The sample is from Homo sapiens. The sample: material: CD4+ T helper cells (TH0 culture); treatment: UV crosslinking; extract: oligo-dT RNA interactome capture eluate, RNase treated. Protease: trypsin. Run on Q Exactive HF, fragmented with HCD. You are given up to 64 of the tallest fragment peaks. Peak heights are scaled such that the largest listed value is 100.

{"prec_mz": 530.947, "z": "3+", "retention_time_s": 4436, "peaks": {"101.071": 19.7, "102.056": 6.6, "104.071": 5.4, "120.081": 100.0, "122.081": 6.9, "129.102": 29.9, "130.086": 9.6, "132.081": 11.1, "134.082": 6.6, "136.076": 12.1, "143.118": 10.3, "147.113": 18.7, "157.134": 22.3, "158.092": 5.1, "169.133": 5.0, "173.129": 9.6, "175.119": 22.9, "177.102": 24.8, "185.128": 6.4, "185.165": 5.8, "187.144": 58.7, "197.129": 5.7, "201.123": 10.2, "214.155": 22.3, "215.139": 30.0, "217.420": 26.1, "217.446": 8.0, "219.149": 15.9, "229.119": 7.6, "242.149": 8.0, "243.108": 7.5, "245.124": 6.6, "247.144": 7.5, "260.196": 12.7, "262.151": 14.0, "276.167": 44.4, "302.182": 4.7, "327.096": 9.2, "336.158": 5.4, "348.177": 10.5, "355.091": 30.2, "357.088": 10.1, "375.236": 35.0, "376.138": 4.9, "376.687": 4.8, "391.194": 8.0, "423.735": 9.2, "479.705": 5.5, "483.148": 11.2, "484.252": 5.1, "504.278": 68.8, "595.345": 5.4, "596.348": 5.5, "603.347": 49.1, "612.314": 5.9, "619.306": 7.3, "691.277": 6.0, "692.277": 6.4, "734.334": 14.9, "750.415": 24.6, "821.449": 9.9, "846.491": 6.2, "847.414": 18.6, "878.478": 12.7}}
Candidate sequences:
  (+57.02)-AINQQTGAFVEISR (prob. 65%)
What each peak is: {"120.081": "Imm-F", "504.278": "y4", "603.347": "y5", "375.236": "y3", "750.415": "y6", "175.119": "y1", "214.155": "a2", "101.071": "a1", "219.149": "int(FV-CO)", "262.151": "y2", "878.478": "y8", "201.123": "int(IS)", "821.449": "y7", "173.129": "int(IS-CO)", "242.149": "b2", "229.119": "int(VE)", "243.108": "int(NQ)", "247.144": "int(FV)", "102.056": "Imm-E", "245.124": "y2-NH3", "612.314": "b5", "484.252": "b4", "158.092": "y1-NH3"}